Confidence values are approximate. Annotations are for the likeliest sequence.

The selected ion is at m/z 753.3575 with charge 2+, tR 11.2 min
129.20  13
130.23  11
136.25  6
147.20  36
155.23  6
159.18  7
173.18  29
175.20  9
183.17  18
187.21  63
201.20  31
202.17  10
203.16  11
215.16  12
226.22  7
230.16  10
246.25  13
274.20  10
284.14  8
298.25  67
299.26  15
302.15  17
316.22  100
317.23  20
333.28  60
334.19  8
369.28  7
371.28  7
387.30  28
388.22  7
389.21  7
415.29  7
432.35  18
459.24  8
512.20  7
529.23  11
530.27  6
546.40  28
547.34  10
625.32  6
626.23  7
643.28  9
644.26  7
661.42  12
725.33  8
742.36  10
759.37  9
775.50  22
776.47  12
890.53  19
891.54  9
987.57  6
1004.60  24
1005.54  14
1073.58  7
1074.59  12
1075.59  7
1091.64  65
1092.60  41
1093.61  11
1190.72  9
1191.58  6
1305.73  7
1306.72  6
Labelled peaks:
147.20 y1 +K
246.25 y2 +V
333.28 y3 +S
432.35 y4 +V
546.40 y5 +N
661.42 y6 +D
775.50 y7 +N
890.53 y8 +D
1004.60 y9 +N
1091.64 y10 +S
1190.72 y11 +V
1305.73 y12 +D
201.20 b2 +LS
316.22 b3 +D
129.20 y1-H2O
987.57 y9-NH3
1073.58 y10-H2O
183.17 b2-H2O
298.25 b3-H2O
173.18 a2
387.30 a4
1074.59 b10 or y10-NH3
547.34 y5 M+1
776.47 y7 M+1
891.54 y8 M+1
1005.54 y9 M+1
1092.60 y10 M+1
1191.58 y11 M+1
1306.72 y12 M+1
Proposed sequence: LSDVSNDNDNVSVK, probability 99%
PTMs: none | Molecular formula: C60H100N18O27 | Calculated monoisotopic mass: 1504.7005 Da | Error: -0.1 ppm | Cleavages seen: 12 of 13 | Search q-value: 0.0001 | Observed mass: 1504.700 Da

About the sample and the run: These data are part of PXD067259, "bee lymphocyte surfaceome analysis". Species: Apis mellifera. Recorded for this sample: material: hemocytes; extract: cell-surface tryptic shaving peptides. The peptides come from proteins digested with trypsin. These are HCD spectra acquired on Orbitrap Exploris 240. The fragment scans are low resolution (about ±0.5 m/z).